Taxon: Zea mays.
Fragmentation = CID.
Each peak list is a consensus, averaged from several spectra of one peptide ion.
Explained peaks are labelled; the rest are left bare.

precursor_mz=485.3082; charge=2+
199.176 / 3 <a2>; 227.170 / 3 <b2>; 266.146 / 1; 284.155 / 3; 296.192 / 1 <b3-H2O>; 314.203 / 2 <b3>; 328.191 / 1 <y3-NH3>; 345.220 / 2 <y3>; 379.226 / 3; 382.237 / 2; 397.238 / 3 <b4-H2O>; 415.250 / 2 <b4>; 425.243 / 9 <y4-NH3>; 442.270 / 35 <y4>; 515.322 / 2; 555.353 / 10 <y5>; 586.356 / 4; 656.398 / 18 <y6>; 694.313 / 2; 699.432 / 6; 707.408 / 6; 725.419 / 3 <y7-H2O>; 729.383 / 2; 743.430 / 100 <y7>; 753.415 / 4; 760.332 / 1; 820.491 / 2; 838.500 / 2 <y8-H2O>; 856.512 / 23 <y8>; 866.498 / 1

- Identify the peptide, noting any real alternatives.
    ILSTIPLGR (prob. 0.99)